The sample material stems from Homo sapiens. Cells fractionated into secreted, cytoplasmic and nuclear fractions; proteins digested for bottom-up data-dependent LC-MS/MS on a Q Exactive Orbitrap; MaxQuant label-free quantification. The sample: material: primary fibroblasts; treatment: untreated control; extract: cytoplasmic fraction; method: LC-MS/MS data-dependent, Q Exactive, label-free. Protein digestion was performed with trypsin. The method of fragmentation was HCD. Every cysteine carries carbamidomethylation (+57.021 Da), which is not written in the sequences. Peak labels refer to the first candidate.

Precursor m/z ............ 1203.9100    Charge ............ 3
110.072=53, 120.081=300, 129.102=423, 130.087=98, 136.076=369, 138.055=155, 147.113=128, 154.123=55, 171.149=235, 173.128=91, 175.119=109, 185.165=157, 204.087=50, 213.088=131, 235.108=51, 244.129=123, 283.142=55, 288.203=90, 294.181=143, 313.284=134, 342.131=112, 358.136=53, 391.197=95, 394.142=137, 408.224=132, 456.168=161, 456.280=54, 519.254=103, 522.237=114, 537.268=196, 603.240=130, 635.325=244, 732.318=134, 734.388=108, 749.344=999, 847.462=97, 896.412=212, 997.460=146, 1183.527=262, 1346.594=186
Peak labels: 147.113 (y1); 294.181 (y2); 408.224 (y3); 537.268 (y4); 749.344 (y6); 896.412 (y7); 997.460 (y8); 1183.527 (y10); 1346.594 (y11); 456.280 (b4); 734.388 (b6); 129.102 (y1-H2O); 130.087 (y1-NH3); 391.197 (y3-NH3); 519.254 (y4-H2O); 732.318 (y6-NH3); 185.165 (a2); 213.088 (internal PD); 244.129 (internal KD); 342.131 (internal PDE); 358.136 (internal QGGD); 394.142 (internal DFM); 522.237 (internal KDFM); 603.240 (internal PDENF); 120.081 (imm(F)); 136.076 (imm(Y))
Peptide matches:
1. VIKDFMIQGGDITTGDGTGGVSIYGETFPDENFK isolated at M+1 (fairly confident, 90%)
Mods: none | Chemical formula: C160H242N38O55S | Share of listed intensity explained: 76% | Source protein: Peptidyl-prolyl cis-trans isomerase C (PPIC, P45877) | Position in protein: 90-123 | Observed mass: 3608.708 Da (M+1 peak) | Residues the ladder does not order: V1-D4, F5-M6, I7-I23, G25-E26, P29-D30